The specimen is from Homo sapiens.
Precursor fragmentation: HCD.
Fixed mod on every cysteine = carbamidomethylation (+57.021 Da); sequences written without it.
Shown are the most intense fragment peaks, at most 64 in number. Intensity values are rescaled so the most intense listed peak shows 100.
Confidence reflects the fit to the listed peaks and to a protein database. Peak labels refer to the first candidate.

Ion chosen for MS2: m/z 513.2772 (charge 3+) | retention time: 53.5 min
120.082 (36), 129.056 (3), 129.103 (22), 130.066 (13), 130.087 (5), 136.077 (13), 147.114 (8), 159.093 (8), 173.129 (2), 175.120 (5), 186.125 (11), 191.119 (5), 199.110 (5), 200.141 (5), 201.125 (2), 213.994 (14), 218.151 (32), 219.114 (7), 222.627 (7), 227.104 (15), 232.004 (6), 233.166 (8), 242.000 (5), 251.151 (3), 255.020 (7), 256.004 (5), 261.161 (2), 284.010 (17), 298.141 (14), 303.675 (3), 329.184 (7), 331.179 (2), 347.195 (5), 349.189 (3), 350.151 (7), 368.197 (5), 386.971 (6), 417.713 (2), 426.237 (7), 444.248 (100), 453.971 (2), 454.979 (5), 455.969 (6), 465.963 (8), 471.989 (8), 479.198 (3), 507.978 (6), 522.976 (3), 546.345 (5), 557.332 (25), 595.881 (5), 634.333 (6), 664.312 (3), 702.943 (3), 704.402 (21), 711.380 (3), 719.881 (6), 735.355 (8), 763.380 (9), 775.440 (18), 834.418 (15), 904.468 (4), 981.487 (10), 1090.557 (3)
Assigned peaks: 147.114 y1, 218.151 y2, 347.195 y3, 444.248 y4, 222.627 y4 2+, 557.332 y5, 704.402 y6, 775.440 y7, 1090.557 y9, 634.333 b4, 763.380 b5, 834.418 b6, 417.713 b6 2+, 981.487 b7, 130.087 y1-NH3, 200.141 y2-H2O, 201.125 y2-NH3, 329.184 y3-H2O, 426.237 y4-H2O, 129.103 a1, 191.119 int AF-CO, 199.110 int PE-CO, 219.114 int AF, 227.104 int PE, 233.166 int FL-CO, 261.161 int FL, 298.141 int PEA, 350.151 int YW, 479.198 int YWE, 120.082 imm F, 136.077 imm Y, 159.093 imm W
Candidate: [+43.0058]-IKYWEAFLPEAK
ID confidence: very high, 99%
Modified residues: carbamylation on the N-terminus; Matched intensity: 70%; Bond coverage: 9 of 11; From protein: Sorting nexin-2 (SNX2, O60749)